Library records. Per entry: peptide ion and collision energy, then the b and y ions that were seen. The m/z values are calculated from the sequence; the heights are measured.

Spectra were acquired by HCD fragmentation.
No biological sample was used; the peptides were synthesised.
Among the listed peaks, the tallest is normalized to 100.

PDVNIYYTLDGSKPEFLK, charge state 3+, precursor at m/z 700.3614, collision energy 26
147.113: 34 [y1], 213.087: 100 [b2], 260.197: 10 [y2],
312.155: 47 [b3], 407.265: 11 [y3], 424.747: 2 [y7²⁺],
426.198: 42 [b4], 453.258: 40 [y8²⁺], 510.772: 18 [y9²⁺],
539.282: 46 [b5], 567.314: 21 [y10²⁺], 617.838: 22 [y11²⁺],
633.361: 34 [y5], 699.369: 42 [y12²⁺], 702.346: 23 [b6],
780.901: 93 [y13²⁺], 837.443: 32 [y14²⁺], 848.488: 4 [y7],
865.409: 11 [b7], 894.464: 59 [y15²⁺], 905.509: 20 [y8],
943.999: 46 [y16²⁺], 966.457: 9 [b8], 1001.512: 47 [y17²⁺],
1020.536: 28 [y9], 1133.620: 13 [y10], 1194.568: 4 [b10],
1234.668: 8 [y11], 1397.731: 5 [y12], 1560.794: 4 [y13]

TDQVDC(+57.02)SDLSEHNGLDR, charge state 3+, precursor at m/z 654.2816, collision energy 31
175.119: 32 [y1], 217.082: 32 [b2], 290.146: 6 [y2],
345.140: 37 [b3], 356.180: 10 [y6²⁺], 420.702: 4 [y7²⁺],
444.209: 7 [b4], 460.251: 14 [y4], 464.218: 13 [y8²⁺],
520.760: 18 [y9²⁺], 574.294: 28 [y5], 578.273: 18 [y10²⁺],
621.789: 32 [y11²⁺], 701.804: 40 [y12²⁺], 711.353: 27 [y6],
759.318: 100 [y13²⁺], 808.852: 56 [y14²⁺], 836.349: 4 [b15²⁺],
840.396: 19 [y7], 872.881: 10 [y15²⁺], 927.428: 52 [y8],
930.395: 4 [y16²⁺], 1040.512: 21 [y9], 1155.539: 14 [y10],
1242.571: 19 [y11], 1402.602: 5 [y12], 1517.629: 6 [y13]

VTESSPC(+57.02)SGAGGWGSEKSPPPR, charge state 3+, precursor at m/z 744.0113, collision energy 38
175.119: 10 [y1], 201.123: 32 [b2], 272.172: 12 [y2],
369.224: 19 [y3], 417.198: 4 [b4], 449.243: 11 [y8²⁺],
466.277: 100 [y4], 477.754: 5 [y9²⁺], 553.309: 46 [y5],
570.793: 4 [y10²⁺], 627.815: 12 [y12²⁺], 663.333: 8 [y13²⁺],
681.404: 23 [y6], 691.844: 13 [y14²⁺], 735.360: 27 [y15²⁺],
810.447: 8 [y7], 815.376: 23 [y16²⁺], 863.902: 53 [y17²⁺],
897.479: 15 [y8], 907.418: 6 [y18²⁺], 950.934: 4 [y19²⁺],
954.500: 48 [y9], 1140.580: 12 [y10], 1197.601: 17 [y11],
1254.623: 39 [y12], 1325.660: 12 [y13], 1382.681: 19 [y14],
1469.713: 27 [y15], 1629.744: 6 [y16]

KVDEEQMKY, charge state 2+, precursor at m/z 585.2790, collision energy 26
182.081: 19 [y1], 228.171: 11 [b2], 301.145: 1 [b5²⁺],
310.176: 36 [y2], 343.198: 13 [b3], 365.174: 4 [b6²⁺],
441.217: 11 [y3], 472.240: 7 [b4], 494.742: 19 [b8²⁺],
521.232: 1 [y8²⁺], 569.275: 8 [y4], 601.283: 13 [b5],
698.318: 9 [y5], 729.341: 28 [b6], 827.360: 12 [y6],
860.382: 100 [b7], 942.387: 52 [y7], 988.477: 16 [b8],
1041.456: 39 [y8]